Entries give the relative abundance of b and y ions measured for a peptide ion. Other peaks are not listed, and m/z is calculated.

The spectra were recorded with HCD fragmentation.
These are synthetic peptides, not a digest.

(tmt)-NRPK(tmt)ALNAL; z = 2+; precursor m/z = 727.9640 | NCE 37
mz:626.898; intensity:100; id:b7(2+)
mz:662.417; intensity:42; id:b8(2+)
mz:569.877; intensity:27; id:b6(2+)
mz:955.614; intensity:27; id:y7
mz:500.314; intensity:22; id:b2
mz:513.335; intensity:15; id:b5(2+)
mz:477.816; intensity:10; id:b4(2+)
mz:344.213; intensity:5; id:b1
mz:203.139; intensity:4; id:y2
mz:478.311; intensity:4; id:y7(2+)
mz:1111.715; intensity:4; id:y8
mz:1138.746; intensity:4; id:b6
mz:501.303; intensity:3; id:y5
mz:954.625; intensity:3; id:b4
mz:1025.662; intensity:3; id:b5
mz:1252.789; intensity:3; id:b7
mz:132.102; intensity:2; id:y1

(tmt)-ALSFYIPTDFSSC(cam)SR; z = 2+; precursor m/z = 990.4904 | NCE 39
mz:743.314; intensity:100; id:y6
mz:301.207; intensity:89; id:b1
mz:811.455; intensity:84; id:b5
mz:1056.442; intensity:55; id:y9
mz:648.392; intensity:54; id:b4
mz:501.323; intensity:52; id:b3
mz:414.291; intensity:42; id:b2
mz:924.539; intensity:40; id:b6
mz:175.119; intensity:23; id:y1
mz:1332.589; intensity:16; id:y11
mz:1566.689; intensity:14; id:y13
mz:1169.526; intensity:10; id:y10
mz:596.246; intensity:9; id:y5
mz:422.182; intensity:8; id:y3
mz:509.214; intensity:7; id:y4
mz:1479.657; intensity:7; id:y12
mz:858.341; intensity:5; id:y7
mz:1679.773; intensity:5; id:y14
mz:262.151; intensity:4; id:y2

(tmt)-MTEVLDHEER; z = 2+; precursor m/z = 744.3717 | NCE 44
mz:570.263; intensity:100; id:y4
mz:591.301; intensity:52; id:b3
mz:175.119; intensity:51; id:y1
mz:304.162; intensity:50; id:y2
mz:918.480; intensity:46; id:b6
mz:690.369; intensity:30; id:b4
mz:361.211; intensity:26; id:b1
mz:462.258; intensity:14; id:b2
mz:803.453; intensity:11; id:b5
mz:433.204; intensity:6; id:y3
mz:528.273; intensity:6; id:b7(2+)
mz:897.442; intensity:6; id:y7
mz:798.374; intensity:5; id:y6
mz:685.290; intensity:4; id:y5
mz:1127.533; intensity:4; id:y9
mz:592.795; intensity:3; id:b8(2+)
mz:1026.485; intensity:3; id:y8
mz:1055.539; intensity:1; id:b7

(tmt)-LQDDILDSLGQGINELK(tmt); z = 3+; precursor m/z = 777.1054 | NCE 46
mz:701.367; intensity:100; id:b4
mz:814.451; intensity:39; id:b5
mz:376.276; intensity:36; id:y1
mz:489.360; intensity:22; id:y2
mz:1042.562; intensity:18; id:b7
mz:586.340; intensity:16; id:b3
mz:732.445; intensity:16; id:y4
mz:343.254; intensity:12; id:b1
mz:471.313; intensity:10; id:b2
mz:618.402; intensity:8; id:y3
mz:927.535; intensity:8; id:b6
mz:1129.594; intensity:6; id:b8
mz:902.551; intensity:5; id:y6
mz:845.529; intensity:3; id:y5
mz:1087.631; intensity:1; id:y8

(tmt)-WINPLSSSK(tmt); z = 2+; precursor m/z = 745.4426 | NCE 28
mz:416.250; intensity:100; id:b1
mz:643.377; intensity:98; id:b3
mz:847.509; intensity:81; id:y6
mz:529.334; intensity:79; id:b2
mz:961.552; intensity:48; id:y7
mz:637.372; intensity:29; id:y4
mz:1074.636; intensity:28; id:y8
mz:376.276; intensity:21; id:y1
mz:550.340; intensity:21; id:y3
mz:463.308; intensity:17; id:y2
mz:853.513; intensity:13; id:b5
mz:750.456; intensity:9; id:y5
mz:940.545; intensity:8; id:b6
mz:424.258; intensity:5; id:y6(2+)
mz:740.429; intensity:5; id:b4
mz:1027.577; intensity:4; id:b7

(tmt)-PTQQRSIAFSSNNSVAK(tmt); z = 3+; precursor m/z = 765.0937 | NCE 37
mz:447.313; intensity:100; id:y2
mz:376.276; intensity:54; id:y1
mz:546.381; intensity:42; id:y3
mz:633.413; intensity:39; id:y4
mz:830.934; intensity:35; id:b13(2+)
mz:874.450; intensity:33; id:b14(2+)
mz:773.912; intensity:31; id:b12(2+)
mz:556.329; intensity:26; id:b3
mz:747.456; intensity:22; id:y5
mz:673.375; intensity:19; id:b10(2+)
mz:420.748; intensity:17; id:b5(2+)
mz:861.499; intensity:15; id:y6
mz:948.531; intensity:14; id:y7
mz:959.503; intensity:14; id:b16(2+)
mz:629.859; intensity:13; id:b9(2+)
mz:1035.563; intensity:13; id:y8
mz:464.264; intensity:12; id:b6(2+)
mz:716.891; intensity:12; id:b11(2+)
mz:520.806; intensity:7; id:b7(2+)
mz:684.388; intensity:6; id:b4
mz:1253.669; intensity:6; id:y10
mz:1258.711; intensity:6; id:b9
mz:933.505; intensity:5; id:y15(2+)
mz:1040.605; intensity:5; id:b7
mz:1182.632; intensity:5; id:y9
mz:428.271; intensity:4; id:b2
mz:984.029; intensity:4; id:y16(2+)

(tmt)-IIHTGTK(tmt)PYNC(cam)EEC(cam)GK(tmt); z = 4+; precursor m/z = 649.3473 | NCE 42
mz:456.338; intensity:100; id:b2
mz:433.297; intensity:95; id:y2
mz:343.254; intensity:62; id:b1
mz:605.390; intensity:52; id:b7(2+)
mz:722.370; intensity:34; id:y4
mz:297.202; intensity:27; id:b3(2+)
mz:376.276; intensity:25; id:y1
mz:347.726; intensity:14; id:b4(2+)
mz:403.929; intensity:14; id:b7(3+)
mz:528.648; intensity:12; id:b10(3+)
mz:792.469; intensity:11; id:b10(2+)
mz:297.168; intensity:7; id:y3(2+)
mz:851.413; intensity:7; id:y5
mz:1011.444; intensity:5; id:y6
mz:376.237; intensity:4; id:b5(2+)
mz:694.445; intensity:4; id:b4
mz:581.992; intensity:3; id:b11(3+)
mz:751.466; intensity:3; id:b5
mz:1001.492; intensity:3; id:y13(2+)
mz:1125.487; intensity:3; id:y7

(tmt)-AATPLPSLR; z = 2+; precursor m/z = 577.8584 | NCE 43
mz:473.292; intensity:100; id:b3
mz:175.119; intensity:74; id:y1
mz:683.429; intensity:53; id:b5
mz:372.244; intensity:50; id:b2
mz:301.207; intensity:45; id:b1
mz:682.425; intensity:29; id:y6
mz:472.288; intensity:24; id:y4
mz:854.509; intensity:12; id:y8
mz:288.203; intensity:10; id:y2
mz:783.472; intensity:6; id:y7
mz:867.514; intensity:5; id:b7
mz:570.345; intensity:3; id:b4
mz:585.372; intensity:3; id:y5
mz:375.235; intensity:2; id:y3
mz:780.482; intensity:1; id:b6